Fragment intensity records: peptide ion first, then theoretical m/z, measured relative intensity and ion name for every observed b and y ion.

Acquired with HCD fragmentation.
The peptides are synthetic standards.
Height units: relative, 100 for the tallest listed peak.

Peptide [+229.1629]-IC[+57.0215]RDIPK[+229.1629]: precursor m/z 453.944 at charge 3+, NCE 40
237.1679 14 y2^2
330.1967 10 b3^2
343.2543 23 b1
376.2757 44 y1
387.7101 59 b4^2
429.2740 2 y5^2
444.2522 4 b5^2
473.3285 100 y2
492.7785 2 b6^2
503.2849 15 b2
509.2893 5 y6^2
586.4125 9 y3
659.3860 1 b3
701.4395 5 y4
774.4130 9 b4
887.4970 2 b5

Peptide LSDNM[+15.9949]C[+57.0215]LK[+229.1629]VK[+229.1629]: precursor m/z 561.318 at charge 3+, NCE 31
201.1234 15 b2
316.1503 3 b3
376.2757 48 y1
416.8047 88 y3^2
430.1932 3 b4
473.3467 55 y4^2
475.3441 45 y2
553.3620 100 y5^2
577.2286 6 b5
604.3043 5 b8^2
626.8797 40 y6^2
683.9012 29 y7^2
741.4147 50 y8^2
784.9307 58 y9^2

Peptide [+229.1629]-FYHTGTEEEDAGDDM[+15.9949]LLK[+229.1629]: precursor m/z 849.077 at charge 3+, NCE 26
376.2757 74 y1
489.3598 64 y2
554.2995 24 y8^2
597.7851 25 b8^2
602.4438 33 y3
662.3064 46 b9^2
677.3608 19 b3
719.8198 100 b10^2
749.4792 21 y4
755.3384 86 b11^2
783.8491 14 b12^2
841.3626 41 b13^2
864.5062 13 y5
898.8761 52 b14^2
972.3938 23 b15^2
1028.9358 21 b16^2
1036.5546 32 y7
1085.4778 23 b17^2

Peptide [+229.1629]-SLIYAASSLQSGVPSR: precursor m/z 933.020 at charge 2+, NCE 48
175.1190 28 y1
262.1510 3 y2
317.2022 100 b1
359.2037 23 y3
430.2863 75 b2
458.2722 3 y4
515.2936 7 y5
543.3704 46 b3
602.3256 5 y6
706.4337 27 b4
777.4708 18 b5
843.4683 3 y8
848.5079 8 b6
930.5003 2 y9
935.5400 4 b7
1017.5323 2 y10
1088.5695 2 y11
1159.6066 3 y12
1322.6699 4 y13
1435.7540 4 y14

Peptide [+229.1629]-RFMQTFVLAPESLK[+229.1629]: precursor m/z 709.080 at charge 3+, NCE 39
376.2757 50 y1
386.2713 3 b1
396.7230 5 b4^2
401.7472 23 y5^2
437.2658 2 y6^2
447.2469 30 b5^2
489.3598 19 y2
520.7811 100 b6^2
570.3153 100 b7^2
576.3918 55 y3
626.8573 42 b8^2
662.3759 11 b9^2
664.3802 2 b3
705.4344 23 y4
775.4236 3 b11^2
792.4388 2 b4
802.4872 69 y5
873.5243 15 y6
875.4816 2 b13^2
893.4865 6 b5
986.6083 6 y7
1040.5549 11 b6
1139.6233 10 b7
1252.7074 5 b8
1323.7445 4 b9

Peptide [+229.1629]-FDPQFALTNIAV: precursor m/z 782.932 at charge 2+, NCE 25
189.1234 7 y2
302.2074 7 y3
492.2656 26 b2
517.2980 7 y5
717.3769 41 b4
864.4453 48 b5
935.4824 100 b6
1048.5665 63 b7
1149.6141 26 b8
1263.6571 44 b9